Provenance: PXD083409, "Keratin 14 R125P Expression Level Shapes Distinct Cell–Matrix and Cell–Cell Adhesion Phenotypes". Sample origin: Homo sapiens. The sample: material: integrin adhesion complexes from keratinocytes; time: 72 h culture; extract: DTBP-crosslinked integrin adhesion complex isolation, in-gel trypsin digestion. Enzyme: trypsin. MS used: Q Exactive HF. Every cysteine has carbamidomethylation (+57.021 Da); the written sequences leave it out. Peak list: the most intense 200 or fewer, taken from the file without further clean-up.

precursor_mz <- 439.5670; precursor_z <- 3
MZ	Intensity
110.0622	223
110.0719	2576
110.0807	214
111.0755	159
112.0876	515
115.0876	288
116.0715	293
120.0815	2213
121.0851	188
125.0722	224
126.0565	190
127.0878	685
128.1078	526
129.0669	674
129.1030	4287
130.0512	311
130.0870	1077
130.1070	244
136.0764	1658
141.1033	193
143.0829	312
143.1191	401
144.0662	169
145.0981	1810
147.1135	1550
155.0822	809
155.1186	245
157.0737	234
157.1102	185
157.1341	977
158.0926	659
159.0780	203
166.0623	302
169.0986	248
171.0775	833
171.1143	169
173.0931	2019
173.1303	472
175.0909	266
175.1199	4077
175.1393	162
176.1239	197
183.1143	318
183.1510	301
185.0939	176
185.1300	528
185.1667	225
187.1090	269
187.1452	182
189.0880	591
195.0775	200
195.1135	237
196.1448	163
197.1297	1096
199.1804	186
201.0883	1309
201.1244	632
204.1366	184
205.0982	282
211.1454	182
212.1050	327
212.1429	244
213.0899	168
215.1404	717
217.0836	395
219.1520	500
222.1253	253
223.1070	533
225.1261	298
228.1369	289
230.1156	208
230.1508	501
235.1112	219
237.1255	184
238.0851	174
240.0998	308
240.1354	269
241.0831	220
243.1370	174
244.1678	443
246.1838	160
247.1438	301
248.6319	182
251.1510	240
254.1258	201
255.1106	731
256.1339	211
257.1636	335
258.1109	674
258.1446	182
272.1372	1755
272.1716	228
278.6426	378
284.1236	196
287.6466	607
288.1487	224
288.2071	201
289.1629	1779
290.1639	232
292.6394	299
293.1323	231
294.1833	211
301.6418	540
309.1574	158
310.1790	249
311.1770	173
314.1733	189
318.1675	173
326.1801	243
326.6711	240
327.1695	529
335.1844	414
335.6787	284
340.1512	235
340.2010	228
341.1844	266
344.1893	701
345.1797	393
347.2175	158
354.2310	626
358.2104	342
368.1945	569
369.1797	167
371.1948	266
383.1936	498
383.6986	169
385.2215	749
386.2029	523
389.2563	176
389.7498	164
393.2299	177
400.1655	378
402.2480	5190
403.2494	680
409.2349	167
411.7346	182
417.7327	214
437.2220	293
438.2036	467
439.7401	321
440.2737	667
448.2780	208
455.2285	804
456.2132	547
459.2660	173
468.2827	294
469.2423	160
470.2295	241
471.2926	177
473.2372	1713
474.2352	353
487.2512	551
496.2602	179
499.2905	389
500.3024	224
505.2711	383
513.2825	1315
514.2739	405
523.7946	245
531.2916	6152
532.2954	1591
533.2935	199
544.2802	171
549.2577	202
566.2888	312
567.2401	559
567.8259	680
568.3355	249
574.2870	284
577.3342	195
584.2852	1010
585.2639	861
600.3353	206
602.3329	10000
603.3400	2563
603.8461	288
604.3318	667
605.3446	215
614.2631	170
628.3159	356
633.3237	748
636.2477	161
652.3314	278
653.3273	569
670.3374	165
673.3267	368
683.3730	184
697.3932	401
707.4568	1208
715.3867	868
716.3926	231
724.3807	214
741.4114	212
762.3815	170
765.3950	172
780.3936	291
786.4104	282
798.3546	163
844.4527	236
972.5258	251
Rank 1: N(deam)TKQEIAEINR - confident, 98%
Mods: deamidation on N1; Elemental formula: C54H93N17O21; Precursor mass error: +4.5 ppm; Intensity explained: 48%; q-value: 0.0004
Fragment assignments:
| m/z | ion |
|---|---|
| 112.0876 | immonium R-NH3 |
| 157.1102 | y1-H2O |
| 157.1341 | internal-IA-CO |
| 158.0926 | y1-NH3 |
| 173.0931 | b3 2+ |
| 175.1199 | y1 |
| 176.1239 | y1 13C |
| 185.1300 | internal-IA |
| 189.0880 | a2 |
| 201.0883 | internal-AE |
| 215.1404 | internal-EI-CO |
| 217.0836 | b2 |
| 225.1261 | internal-EI-H2O |
| 228.1369 | internal-IN |
| 230.1156 | internal-QE-CO |
| 230.1508 | internal-TK |
| 237.1255 | b4 2+ |
| 240.0998 | internal-QE-H2O |
| 243.1370 | internal-EI |
| 257.1636 | internal-KQ |
| 258.1109 | internal-QE |
| 272.1372 | y2-NH3 |
| 289.1629 | y2 |
| 290.1639 | y2 13C |
| 292.6394 | b5-H2O 2+ |
| 293.1323 | b5-NH3 2+ |
| 301.6418 | b5 2+ |
| 314.1733 | internal-EIA |
| 327.1695 | b3-H2O |
| 345.1797 | b3 |
| 358.2104 | y6 2+ |
| 368.1945 | internal-KQE-H2O |
| 371.1948 | internal-QEI |
| 385.2215 | y3-NH3 |
| 386.2029 | internal-KQE |
| 402.2480 | y3 |
| 403.2494 | y3 13C |
| 455.2285 | b4-H2O |
| 456.2132 | b4-NH3 |
| 473.2372 | b4 |
| 487.2512 | internal-TKQE |
| 499.2905 | internal-KQEI |
| 513.2825 | y4-H2O |
| 531.2916 | y4 |
| 532.2954 | y4 13C |
| 602.3329 | y5 |
| 603.3400 | y5 13C |
| 697.3932 | y6-H2O |
| 786.4104 | b7 |
| 844.4527 | y7 |
| 972.5258 | y8 |